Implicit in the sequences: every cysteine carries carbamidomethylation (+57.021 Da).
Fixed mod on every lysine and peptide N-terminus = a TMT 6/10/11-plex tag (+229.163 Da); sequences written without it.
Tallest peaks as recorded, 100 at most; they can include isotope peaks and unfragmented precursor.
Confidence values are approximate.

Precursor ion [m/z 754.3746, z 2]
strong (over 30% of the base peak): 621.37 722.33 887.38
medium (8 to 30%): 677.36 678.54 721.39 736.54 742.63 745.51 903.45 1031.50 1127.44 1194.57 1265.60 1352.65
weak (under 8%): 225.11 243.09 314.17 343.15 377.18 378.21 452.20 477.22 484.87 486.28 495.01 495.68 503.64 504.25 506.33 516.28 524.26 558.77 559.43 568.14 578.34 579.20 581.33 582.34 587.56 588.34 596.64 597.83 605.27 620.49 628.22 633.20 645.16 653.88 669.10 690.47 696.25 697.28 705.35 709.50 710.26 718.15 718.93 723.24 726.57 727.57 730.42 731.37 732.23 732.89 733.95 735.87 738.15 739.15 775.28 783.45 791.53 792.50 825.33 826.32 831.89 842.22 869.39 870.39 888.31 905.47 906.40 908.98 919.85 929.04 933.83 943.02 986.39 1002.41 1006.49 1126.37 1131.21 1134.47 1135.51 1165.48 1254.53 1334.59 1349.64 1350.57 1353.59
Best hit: LYDPGQQYASH, confident, 99%
Precursor error: +2.7 ppm
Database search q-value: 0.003
Protein match: Rho GTPase-activating protein 45 (ARHGAP45, Q92619)
Peaks accounted for:
621.37 b3
887.38 y8
1352.65 b10
1265.60 b9
745.51 prec-H2O^2+
1031.50 b7
1194.57 b8
903.45 b6
869.39 y8-H2O
477.22 y4
506.33 b2
343.15 b1
888.31 y8 M+1
1334.59 b10-H2O
690.47 a4
1165.48 y10
1002.41 y9
314.17 y3
243.09 y2
605.27 y5
225.11 y2-H2O
1353.59 b10 M+1

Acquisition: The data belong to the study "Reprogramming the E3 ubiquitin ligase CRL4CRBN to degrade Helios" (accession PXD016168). The sample comes from Homo sapiens. Conditions of this sample: run type: fraction series; strain: Jurkat; material: cells; health: T-cell acute lymphoblastic leukemia cell line; time: 4 hours; tmt channels: vehicle (DMSO) x3, ALV1 1 µM, ALV2 1 µM; fraction: 2. enzyme=trypsin. Fragmentation was carried out by CID, with Orbitrap Fusion Lumos as the instrument. Low-resolution MS/MS; allow 0.5 m/z on fragment masses.